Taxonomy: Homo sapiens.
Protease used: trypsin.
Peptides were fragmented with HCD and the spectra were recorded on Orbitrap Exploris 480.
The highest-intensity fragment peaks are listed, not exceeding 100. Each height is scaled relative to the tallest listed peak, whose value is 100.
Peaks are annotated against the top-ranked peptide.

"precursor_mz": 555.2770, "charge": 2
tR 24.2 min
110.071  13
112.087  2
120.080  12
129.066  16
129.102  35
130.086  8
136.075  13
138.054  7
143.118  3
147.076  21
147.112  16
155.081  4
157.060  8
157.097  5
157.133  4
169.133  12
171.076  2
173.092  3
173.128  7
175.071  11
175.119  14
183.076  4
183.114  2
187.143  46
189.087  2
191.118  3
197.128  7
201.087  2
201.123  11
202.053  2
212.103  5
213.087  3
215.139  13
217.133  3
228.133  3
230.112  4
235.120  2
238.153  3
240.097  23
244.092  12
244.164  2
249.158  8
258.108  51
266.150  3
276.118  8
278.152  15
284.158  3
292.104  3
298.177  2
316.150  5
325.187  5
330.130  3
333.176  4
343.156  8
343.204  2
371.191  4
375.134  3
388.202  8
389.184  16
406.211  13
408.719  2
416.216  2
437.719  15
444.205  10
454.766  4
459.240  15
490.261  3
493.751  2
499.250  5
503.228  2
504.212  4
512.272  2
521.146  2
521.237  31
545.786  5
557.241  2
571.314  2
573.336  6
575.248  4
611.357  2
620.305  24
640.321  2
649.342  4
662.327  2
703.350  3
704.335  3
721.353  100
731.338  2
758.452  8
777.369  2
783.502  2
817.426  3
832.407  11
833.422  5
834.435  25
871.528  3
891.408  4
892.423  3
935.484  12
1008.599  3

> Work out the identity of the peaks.
y1-H2O = 129.102; y1-NH3 = 130.086; a2 = 147.076; y1 = 147.112; b2-H2O = 157.060; internal-ST-H2O = 171.076; internal-TV-CO = 173.128; b2 = 175.071; internal-TV-H2O = 183.114; internal-TI-CO = 187.143; internal-ST = 189.087; internal-TI-H2O = 197.128; internal-TV = 201.123; internal-TI = 215.139; internal-DQ = 244.092; b3-H2O = 258.108; b3 = 276.118; y2 = 278.152; internal-TVD = 316.150; b4-H2O = 371.191; internal-DQM = 375.134; y3-H2O = 388.202; y3-NH3 = 389.184; y3 = 406.211; y7-H2O++ = 408.719; internal-TVDQ = 444.205; y8-H2O++ = 459.240; y4-H2O = 503.228; y4-NH3 = 504.212; y4 = 521.237; y5 = 620.305; y6 = 721.353; b8 = 832.407; y7 = 834.435; y8 = 935.484

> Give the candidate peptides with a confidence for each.
SSTITVDQMK (firm)